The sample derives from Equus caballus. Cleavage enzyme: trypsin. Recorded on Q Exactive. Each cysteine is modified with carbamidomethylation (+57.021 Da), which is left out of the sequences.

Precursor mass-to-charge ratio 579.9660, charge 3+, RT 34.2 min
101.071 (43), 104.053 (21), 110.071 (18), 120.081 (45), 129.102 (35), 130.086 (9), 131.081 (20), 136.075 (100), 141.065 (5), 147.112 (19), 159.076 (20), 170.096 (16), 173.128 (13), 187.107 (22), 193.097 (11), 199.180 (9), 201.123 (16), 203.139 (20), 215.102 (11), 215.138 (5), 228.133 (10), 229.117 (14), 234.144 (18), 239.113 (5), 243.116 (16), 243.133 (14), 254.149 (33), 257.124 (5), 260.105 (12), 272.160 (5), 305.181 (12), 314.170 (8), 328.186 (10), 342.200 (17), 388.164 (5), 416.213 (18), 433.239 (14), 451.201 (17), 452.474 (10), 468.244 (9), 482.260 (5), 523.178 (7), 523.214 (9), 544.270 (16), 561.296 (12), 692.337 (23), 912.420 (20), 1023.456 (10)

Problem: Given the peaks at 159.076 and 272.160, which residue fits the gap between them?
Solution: The spacing comes out at 113.084. That corresponds to leucine or isoleucine (L/I), residue mass 113.084.

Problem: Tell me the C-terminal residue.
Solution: K (lysine).

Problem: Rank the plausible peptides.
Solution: ASLLDVVQGYMQQASK
Assignment confidence: confident, 99%

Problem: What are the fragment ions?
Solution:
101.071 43 Q immonium
104.053 21 M immonium
110.071 18 unassigned
120.081 45 unassigned
129.102 35 y1-H2O
130.086 9 y1-NH3
131.081 20 a2
136.075 100 Y immonium
141.065 5 b2-H2O
147.112 19 y1
159.076 20 b2
170.096 16 unassigned
173.128 13 SL-CO internal
187.107 22 DV-CO internal
193.097 11 unassigned
199.180 9 unassigned
201.123 16 SL internal
203.139 20 unassigned
215.102 11 DV internal
215.138 5 unassigned
228.133 10 VQ internal
229.117 14 LD internal
234.144 18 y2
239.113 5 unassigned
243.116 16 unassigned
243.133 14 unassigned
254.149 33 b3-H2O
257.124 5 QQ internal
260.105 12 MQ internal
272.160 5 b3
305.181 12 y3
314.170 8 DVV internal
328.186 10 LDV internal
342.200 17 LLD internal
388.164 5 MQQ internal
416.213 18 y4-NH3
433.239 14 y4
451.201 17 unassigned
452.474 10 unassigned
468.244 9 unassigned
482.260 5 b5-H2O
523.178 7 unassigned
523.214 9 unassigned
544.270 16 y5-NH3
561.296 12 y5
692.337 23 y6
912.420 20 y8
1023.456 10 y9-NH3